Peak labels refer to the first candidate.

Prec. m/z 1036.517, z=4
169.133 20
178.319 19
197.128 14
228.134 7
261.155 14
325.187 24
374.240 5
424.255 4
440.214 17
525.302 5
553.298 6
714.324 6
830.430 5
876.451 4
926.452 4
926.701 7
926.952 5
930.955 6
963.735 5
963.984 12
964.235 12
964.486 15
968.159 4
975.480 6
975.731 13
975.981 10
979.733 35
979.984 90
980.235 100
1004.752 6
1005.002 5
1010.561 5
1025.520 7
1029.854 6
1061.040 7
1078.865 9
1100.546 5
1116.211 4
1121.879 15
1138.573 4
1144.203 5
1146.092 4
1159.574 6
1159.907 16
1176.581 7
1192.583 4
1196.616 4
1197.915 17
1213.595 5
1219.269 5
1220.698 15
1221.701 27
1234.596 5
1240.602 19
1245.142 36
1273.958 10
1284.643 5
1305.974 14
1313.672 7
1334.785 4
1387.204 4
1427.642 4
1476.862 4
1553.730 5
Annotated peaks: y2+ +NK 261.155; y3+ +I 374.240; y14+ 1553.730; y20++ 1025.520; y21++ +A 1061.040; y23++ +GI 1146.092; y24++ +T 1196.616; y25++ +P 1245.142; y25+++ 830.430; y26++ +H 1313.672; y27++ +F 1387.204; y29+++ +WQ 1029.854; y30+++ +M[+15.9949] 1078.865; y31+++ +E 1121.879; y32+++ +I 1159.574; y33+++ +D 1197.915; y34+++ +Q 1240.602; y36+++ +PV 1305.974; y36++++ 979.733; b3+ +AGV 228.134; b4+ +P 325.187; b5+ +V 424.255; y8-NH3+ 876.451; int. PVQD 440.214; int. PVQDI 553.298; y36++++ isotope 979.984; y36++++ 2nd isotope 980.235; y32+++ isotope 1159.907
Match: AGVPVQDIEM[+15.9949]WQFHPTGIAGAGVLVTEGC[+57.0215]RGEGGYLINK (fairly high)
Monoisotopic mass: 4142.0354 Da | Matched intensity: 63% | Bonds covered: 18 of 38 | Residues whose order the peaks leave open: A1-V3, W11-Q12, G17-I18, G20-V25, T26-L36, N38-K39

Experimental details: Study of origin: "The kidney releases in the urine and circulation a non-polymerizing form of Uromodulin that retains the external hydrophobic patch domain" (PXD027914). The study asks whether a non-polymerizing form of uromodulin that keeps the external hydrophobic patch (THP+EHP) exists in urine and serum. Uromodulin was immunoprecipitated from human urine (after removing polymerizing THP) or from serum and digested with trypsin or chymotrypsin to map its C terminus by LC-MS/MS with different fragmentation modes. The peptides come from proteins digested with trypsin. Ion dissociation was performed by HCD.